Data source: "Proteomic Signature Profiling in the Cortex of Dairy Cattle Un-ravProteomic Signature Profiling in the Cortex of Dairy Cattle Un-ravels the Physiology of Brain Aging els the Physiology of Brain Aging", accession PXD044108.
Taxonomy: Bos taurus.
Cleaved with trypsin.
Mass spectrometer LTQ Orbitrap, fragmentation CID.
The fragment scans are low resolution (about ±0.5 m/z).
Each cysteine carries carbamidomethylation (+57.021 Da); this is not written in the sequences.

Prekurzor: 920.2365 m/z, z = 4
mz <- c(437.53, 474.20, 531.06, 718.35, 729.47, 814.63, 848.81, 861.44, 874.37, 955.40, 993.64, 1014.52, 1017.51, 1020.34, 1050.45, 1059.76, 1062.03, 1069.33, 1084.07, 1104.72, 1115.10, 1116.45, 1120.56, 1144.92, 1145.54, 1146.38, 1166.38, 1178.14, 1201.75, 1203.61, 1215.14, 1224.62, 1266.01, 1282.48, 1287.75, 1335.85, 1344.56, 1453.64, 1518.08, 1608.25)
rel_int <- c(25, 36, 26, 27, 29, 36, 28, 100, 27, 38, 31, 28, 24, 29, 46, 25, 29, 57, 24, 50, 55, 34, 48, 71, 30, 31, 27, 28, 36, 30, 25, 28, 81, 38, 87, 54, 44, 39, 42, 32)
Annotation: y4 474.20 | y5 +G 531.06 | y10 1104.72 | y20^2 1017.51 | y22^2 +KE 1145.54 | b25^2 1287.75 | b26^2 +I 1344.56 | b28^2 +FA 1453.64 | b29^2 +E 1518.08 | b19-H2O^2 993.64
Peptide candidates:
  QAVLYVDSQEAALKESGDVLLSGAEIFAELGEVVK	90%
PTMs: none
Precursor mass error: +2.2 ppm
Matched intensity: 26%
Backbone bonds with an ion: 8 of 34
Protein: Ketimine reductase mu-crystallin (CRYM, Q2KHX6)
Residues: 243-277
Organism: Bos taurus
Precursor neutral mass: 3676.917 Da